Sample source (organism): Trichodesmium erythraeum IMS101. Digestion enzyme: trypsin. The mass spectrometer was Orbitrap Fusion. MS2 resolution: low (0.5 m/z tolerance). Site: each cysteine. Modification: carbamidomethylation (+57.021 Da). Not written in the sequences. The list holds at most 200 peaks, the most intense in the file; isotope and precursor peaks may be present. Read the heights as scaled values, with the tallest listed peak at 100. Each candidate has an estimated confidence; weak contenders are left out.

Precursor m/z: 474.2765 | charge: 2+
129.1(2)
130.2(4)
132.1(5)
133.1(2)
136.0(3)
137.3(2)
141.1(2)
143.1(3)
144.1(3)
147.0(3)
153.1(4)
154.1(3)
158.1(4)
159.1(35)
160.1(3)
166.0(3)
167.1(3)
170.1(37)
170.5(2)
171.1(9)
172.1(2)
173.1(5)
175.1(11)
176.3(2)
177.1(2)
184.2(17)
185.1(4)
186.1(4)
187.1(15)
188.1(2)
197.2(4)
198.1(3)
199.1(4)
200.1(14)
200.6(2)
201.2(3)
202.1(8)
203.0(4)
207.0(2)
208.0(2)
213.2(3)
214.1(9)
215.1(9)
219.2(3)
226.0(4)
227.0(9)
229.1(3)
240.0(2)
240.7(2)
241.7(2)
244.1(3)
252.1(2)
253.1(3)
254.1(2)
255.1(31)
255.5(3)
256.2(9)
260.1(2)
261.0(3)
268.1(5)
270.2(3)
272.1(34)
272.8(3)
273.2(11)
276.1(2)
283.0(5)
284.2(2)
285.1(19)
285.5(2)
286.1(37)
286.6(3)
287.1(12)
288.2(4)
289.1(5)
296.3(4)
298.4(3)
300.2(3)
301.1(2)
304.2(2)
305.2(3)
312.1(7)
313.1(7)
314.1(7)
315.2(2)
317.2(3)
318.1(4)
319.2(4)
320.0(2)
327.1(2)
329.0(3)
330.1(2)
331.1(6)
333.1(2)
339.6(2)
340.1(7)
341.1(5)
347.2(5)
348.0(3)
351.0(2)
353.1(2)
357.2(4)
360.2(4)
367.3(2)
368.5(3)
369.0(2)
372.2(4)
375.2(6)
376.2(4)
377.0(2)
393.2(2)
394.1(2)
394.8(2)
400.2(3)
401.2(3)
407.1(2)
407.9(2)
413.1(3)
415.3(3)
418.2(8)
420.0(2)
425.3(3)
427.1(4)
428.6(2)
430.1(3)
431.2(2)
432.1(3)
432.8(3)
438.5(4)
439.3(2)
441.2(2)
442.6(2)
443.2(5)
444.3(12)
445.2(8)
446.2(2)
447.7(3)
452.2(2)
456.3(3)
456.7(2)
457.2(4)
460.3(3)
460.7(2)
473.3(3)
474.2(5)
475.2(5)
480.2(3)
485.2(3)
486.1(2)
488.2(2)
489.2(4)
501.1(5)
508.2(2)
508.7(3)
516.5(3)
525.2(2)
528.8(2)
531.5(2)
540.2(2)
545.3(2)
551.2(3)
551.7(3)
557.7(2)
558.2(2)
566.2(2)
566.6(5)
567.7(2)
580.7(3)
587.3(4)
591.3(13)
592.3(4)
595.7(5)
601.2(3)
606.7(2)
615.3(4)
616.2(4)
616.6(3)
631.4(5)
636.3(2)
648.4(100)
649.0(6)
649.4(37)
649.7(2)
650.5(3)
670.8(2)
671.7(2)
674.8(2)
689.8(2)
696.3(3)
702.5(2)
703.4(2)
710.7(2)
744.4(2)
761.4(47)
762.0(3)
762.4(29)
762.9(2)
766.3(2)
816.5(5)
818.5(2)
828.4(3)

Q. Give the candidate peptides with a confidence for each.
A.
1. WLGFLGVR [99%]

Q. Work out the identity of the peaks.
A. 175.1 = y1; 331.1 = y3; 444.3 = y4; 591.3 = y5; 648.4 = y6; 761.4 = y7; 300.2 = b2; 357.2 = b3; 272.1 = a2; 592.3 = y5 iso1

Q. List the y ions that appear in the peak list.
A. y1, y3, y4, y5, y6 and y7.

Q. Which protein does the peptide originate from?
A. Uncharacterized protein (Tery_1833, Q114I5), residues 34 to 41.

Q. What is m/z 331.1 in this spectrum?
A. The peak at m/z 331.1 is assigned to y3, which represents the last 3 residues (GVR), charge 1+.